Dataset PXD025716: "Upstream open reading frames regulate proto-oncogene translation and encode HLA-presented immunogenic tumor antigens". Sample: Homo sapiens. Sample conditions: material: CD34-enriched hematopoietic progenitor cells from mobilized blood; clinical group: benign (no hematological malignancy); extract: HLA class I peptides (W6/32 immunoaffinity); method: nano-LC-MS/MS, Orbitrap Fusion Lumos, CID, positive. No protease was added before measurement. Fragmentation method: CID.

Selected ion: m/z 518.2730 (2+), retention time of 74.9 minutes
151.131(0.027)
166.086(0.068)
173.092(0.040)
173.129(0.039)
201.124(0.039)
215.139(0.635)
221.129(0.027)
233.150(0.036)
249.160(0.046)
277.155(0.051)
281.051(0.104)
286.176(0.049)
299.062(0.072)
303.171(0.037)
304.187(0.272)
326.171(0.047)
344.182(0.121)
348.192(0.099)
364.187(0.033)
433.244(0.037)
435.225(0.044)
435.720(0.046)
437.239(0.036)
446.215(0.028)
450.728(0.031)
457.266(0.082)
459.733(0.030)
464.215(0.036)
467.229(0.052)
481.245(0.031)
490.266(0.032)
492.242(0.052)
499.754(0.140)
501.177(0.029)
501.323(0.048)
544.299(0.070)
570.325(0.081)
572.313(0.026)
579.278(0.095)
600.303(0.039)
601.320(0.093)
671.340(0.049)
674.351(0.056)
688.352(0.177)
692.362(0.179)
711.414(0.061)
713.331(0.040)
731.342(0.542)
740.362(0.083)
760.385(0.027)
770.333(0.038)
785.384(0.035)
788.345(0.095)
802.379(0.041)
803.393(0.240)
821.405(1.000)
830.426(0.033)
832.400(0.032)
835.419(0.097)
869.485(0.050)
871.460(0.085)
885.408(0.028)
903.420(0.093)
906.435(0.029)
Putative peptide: SLFSGSLEPV
Confidence: 0.99
Close rivals: none in contention
PTMs: none; Calculated monoisotopic mass: 1034.5284 Da; Precursor mass error: +2.9 ppm; Source protein: SRSF protein kinase 2 (SRPK2, P78362); Neutral mass: 1034.531 Da; Order not fixed by the main ion series: S1-L2, P9-V10
Ions assigned:
151.131(0.027) <unassigned>
166.086(0.068) <unassigned>
173.092(0.040) <unassigned>
173.129(0.039) <a(2)>
201.124(0.039) <b(2)>
215.139(0.635) <y(2)>
221.129(0.027) <unassigned>
233.150(0.036) <unassigned>
249.160(0.046) <unassigned>
277.155(0.051) <unassigned>
281.051(0.104) <unassigned>
286.176(0.049) <unassigned>
299.062(0.072) <unassigned>
303.171(0.037) <unassigned>
304.187(0.272) <unassigned>
326.171(0.047) <y(3)-H2O>
344.182(0.121) <y(3)>
348.192(0.099) <b(3)>
364.187(0.033) <unassigned>
433.244(0.037) <unassigned>
435.225(0.044) <b(4)>
435.720(0.046) <unassigned>
437.239(0.036) <unassigned>
446.215(0.028) <unassigned>
450.728(0.031) <unassigned>
457.266(0.082) <y(4)>
459.733(0.030) <unassigned>
464.215(0.036) <unassigned>
467.229(0.052) <unassigned>
481.245(0.031) <unassigned>
490.266(0.032) <unassigned>
492.242(0.052) <b(5)>
499.754(0.140) <unassigned>
501.177(0.029) <unassigned>
501.323(0.048) <unassigned>
544.299(0.070) <y(5)>
570.325(0.081) <unassigned>
572.313(0.026) <unassigned>
579.278(0.095) <b(6)>
600.303(0.039) <unassigned>
601.320(0.093) <y(6)>
671.340(0.049) <unassigned>
674.351(0.056) <b(7)-H2O>
688.352(0.177) <y(7)>
692.362(0.179) <b(7)>
711.414(0.061) <unassigned>
713.331(0.040) <unassigned>
731.342(0.542) <unassigned>
740.362(0.083) <unassigned>
760.385(0.027) <unassigned>
770.333(0.038) <unassigned>
785.384(0.035) <unassigned>
788.345(0.095) <unassigned>
802.379(0.041) <unassigned>
803.393(0.240) <b(8)-H2O>
821.405(1.000) <b(8)>
830.426(0.033) <unassigned>
832.400(0.032) <unassigned>
835.419(0.097) <y(8)>
869.485(0.050) <unassigned>
871.460(0.085) <unassigned>
885.408(0.028) <unassigned>
903.420(0.093) <unassigned>
906.435(0.029) <unassigned>